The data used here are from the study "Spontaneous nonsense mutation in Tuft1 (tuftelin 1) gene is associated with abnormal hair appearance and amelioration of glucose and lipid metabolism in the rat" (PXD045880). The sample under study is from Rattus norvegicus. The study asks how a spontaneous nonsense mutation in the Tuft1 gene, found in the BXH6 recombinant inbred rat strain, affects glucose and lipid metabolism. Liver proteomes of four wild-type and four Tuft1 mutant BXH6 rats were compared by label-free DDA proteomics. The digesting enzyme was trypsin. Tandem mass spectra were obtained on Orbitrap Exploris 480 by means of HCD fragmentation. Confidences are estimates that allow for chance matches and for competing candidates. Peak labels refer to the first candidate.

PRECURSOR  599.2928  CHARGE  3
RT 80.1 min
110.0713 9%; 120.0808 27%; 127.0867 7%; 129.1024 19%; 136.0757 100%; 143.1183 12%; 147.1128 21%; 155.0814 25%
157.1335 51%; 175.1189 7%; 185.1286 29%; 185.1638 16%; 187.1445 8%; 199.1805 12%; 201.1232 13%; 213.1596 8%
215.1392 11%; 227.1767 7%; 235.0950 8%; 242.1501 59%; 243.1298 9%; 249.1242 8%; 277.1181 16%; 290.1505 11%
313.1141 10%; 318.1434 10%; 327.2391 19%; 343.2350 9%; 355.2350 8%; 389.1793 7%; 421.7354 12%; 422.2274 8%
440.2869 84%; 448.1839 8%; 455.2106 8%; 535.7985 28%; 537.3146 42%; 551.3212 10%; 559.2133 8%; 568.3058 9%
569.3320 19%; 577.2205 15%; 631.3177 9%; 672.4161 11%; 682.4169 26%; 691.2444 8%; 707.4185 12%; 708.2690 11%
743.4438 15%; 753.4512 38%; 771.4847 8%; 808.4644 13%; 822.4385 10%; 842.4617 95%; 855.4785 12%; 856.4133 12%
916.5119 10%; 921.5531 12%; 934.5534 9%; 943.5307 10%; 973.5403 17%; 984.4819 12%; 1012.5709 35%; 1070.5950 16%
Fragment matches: 147.1128 is y1+, 343.2350 is y3+, 440.2869 is y4+, 569.3320 is y5+, 682.4169 is y6+, 753.4512 is y7+, 916.5119 is y8+, 973.5403 is y9+, 1070.5950 is y10+, 535.7985 is y10++, 129.1024 is y1-H2O+, 551.3212 is y5-H2O+, 313.1141 is b3-H2O+, 577.2205 is b5-H2O+, 708.2690 is b6-H2O+, 318.1434 is internal PGY, 136.0757 is imm. Y
First choice: ESNYTMPGYALEPPVK (99%)
Precursor mass error: +3.7 ppm | Explained intensity: 37% | From protein: Deaminated glutathione amidase (Nit1, Q7TQ94) | Position in protein: 178-193 | Taxon: Rattus norvegicus | Neutral mass: 1794.857 Da | Order not shown by the fragments: E1-M6, P14-V15